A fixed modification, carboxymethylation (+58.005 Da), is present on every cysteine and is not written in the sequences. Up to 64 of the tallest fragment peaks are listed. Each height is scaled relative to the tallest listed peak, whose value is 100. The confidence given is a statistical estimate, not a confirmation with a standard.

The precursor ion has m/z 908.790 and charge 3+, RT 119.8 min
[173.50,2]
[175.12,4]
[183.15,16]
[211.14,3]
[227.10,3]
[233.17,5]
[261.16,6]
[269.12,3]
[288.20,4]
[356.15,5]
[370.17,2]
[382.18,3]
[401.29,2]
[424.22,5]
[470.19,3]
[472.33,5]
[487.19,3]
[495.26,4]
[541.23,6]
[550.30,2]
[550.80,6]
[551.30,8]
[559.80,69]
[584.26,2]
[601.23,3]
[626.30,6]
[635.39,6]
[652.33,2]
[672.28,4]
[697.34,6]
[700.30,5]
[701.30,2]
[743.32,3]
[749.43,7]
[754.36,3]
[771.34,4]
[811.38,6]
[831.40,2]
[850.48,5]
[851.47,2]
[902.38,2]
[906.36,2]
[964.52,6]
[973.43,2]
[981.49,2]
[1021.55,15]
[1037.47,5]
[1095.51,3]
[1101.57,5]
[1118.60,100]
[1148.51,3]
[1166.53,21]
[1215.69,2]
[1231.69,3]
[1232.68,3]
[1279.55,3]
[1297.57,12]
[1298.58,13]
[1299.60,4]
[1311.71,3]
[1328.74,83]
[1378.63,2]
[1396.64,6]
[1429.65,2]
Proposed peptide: LFYAMAGGPEEMVPIPGNTNYAILR, 0.99
Molecular formula: C124H190N30O35S2; Intensity explained: 88%; Bond coverage: 22 of 24; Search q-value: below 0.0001; Measured neutral mass: 2723.348 Da
Annotated peaks: 175.12 y1, 288.20 y2, 401.29 y3, 472.33 y4, 635.39 y5, 749.43 y6, 850.48 y7, 964.52 y8, 1021.55 y9, 1118.60 y10, 559.80 y10 2+, 1231.69 y11, 1328.74 y12, 261.16 b2, 424.22 b3, 495.26 b4, 626.30 b5, 697.34 b6, 754.36 b7, 811.38 b8, 1037.47 b10, 1166.53 b11, 1297.57 b12, 1396.64 b13, 1101.57 y10-NH3, 550.80 y10-H2O 2+, 551.30 y10-NH3 2+, 1311.71 y12-NH3, 1148.51 b11-H2O, 1279.55 b12-H2O, 1378.63 b13-H2O, 233.17 a2, 183.15 int(PI-CO), 211.14 int(PI), 227.10 int(PE), 269.12 int(PGN), 356.15 int(PEE), 370.17 int(PGNT), 382.18 int(FYA), 487.19 int(PEEM), 1232.68 y11 isotope, 1298.58 b12 isotope

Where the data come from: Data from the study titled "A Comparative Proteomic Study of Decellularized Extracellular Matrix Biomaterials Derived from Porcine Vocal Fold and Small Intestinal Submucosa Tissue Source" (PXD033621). Source species: Sus scrofa. Experimental condition: material: vocal fold; treatment: decellularized. Digestion: trypsin. The mass spectrometer was Orbitrap Fusion.